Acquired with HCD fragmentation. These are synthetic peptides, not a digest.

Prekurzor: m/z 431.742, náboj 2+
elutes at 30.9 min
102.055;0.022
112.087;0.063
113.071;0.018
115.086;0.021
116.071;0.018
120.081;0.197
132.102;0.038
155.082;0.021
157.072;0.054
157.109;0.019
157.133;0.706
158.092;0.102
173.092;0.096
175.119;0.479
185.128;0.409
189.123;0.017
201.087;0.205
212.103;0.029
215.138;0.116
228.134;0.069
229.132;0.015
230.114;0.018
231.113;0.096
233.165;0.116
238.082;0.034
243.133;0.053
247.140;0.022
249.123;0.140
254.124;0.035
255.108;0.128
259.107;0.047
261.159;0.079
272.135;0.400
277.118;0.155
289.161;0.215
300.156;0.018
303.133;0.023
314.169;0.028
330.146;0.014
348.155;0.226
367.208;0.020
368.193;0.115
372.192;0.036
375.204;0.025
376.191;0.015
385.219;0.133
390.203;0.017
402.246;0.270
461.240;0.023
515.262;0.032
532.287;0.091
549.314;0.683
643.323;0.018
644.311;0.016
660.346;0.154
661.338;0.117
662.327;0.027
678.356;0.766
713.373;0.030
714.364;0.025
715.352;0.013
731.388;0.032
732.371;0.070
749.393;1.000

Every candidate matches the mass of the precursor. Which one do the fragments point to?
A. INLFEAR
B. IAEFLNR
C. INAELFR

Answer B: IAEFLNR. How many b and y ions match? 4 for A, 10 for B and 4 for C.

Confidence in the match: secure
What each peak is: y6 749.39, y5 678.36, a2 157.13, y4 549.31, y1 175.12, b2 185.13, y2-NH3 272.14, y3 402.25, int. AEF 348.16, y2 289.16, int. AE 201.09, immonium F 120.08, int. EF 277.12, y5-H2O 660.35, int. EF-CO 249.12, y3-NH3 385.22, int. FL-CO 233.17, y1-NH3 158.09, int. AE-CO 173.09, y4-NH3 532.29, int. FL 261.16, y6-NH3 732.37, int. LN 228.13, immonium R-NH3 112.09, int. EF-H2O 259.11, int. EFL-H2O 372.19, y6-H2O 731.39, b3 314.17, y6++ 375.20, b4 461.24, immonium E 102.06, y1-H2O 157.11, int. EFL 390.20, int. AEF-H2O 330.15